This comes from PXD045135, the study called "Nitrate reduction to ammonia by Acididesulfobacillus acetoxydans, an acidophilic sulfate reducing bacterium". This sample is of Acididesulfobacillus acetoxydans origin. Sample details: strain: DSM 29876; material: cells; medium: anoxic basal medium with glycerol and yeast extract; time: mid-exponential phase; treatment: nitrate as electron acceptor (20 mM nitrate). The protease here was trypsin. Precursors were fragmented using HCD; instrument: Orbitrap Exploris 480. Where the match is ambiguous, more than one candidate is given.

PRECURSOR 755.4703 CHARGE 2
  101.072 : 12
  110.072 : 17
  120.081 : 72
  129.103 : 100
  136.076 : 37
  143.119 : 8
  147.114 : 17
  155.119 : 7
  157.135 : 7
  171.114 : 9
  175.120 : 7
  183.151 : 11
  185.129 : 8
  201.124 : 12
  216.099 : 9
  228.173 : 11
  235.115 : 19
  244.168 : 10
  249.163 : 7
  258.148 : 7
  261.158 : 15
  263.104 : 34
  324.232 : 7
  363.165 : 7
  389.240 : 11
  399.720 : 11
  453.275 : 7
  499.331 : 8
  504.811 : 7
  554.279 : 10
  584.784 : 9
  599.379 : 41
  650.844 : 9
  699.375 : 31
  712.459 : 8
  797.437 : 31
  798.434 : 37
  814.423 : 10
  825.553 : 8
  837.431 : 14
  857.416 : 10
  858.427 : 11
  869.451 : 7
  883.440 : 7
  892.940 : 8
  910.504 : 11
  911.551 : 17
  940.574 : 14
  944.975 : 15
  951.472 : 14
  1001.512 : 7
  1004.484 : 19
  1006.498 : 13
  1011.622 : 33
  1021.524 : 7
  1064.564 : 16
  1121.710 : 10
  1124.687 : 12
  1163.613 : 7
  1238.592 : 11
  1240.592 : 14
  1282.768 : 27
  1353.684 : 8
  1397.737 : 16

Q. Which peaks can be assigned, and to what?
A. 129.103 y1-H2O, 599.379 y5, 1011.622 y9, 1282.768 y12, 911.551 b9, 147.114 y1, 940.574 y8, 1124.687 y10, 228.173 b2, 389.240 y3, 1121.710 b11, 825.553 y7, 499.331 b5, 712.459 y6, 453.275 internal-PILE, 504.811 b10++, 324.232 internal-ILP, 258.148 y2-H2O

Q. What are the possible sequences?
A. KVSAIADILPILEK [0.99]
Looks chimeric with: RLQDETGGFYALIPTAFHPK (3+), giving 244.168 y2, 797.437 y7, 857.416 b8, 1004.484 b9, 1238.592 b11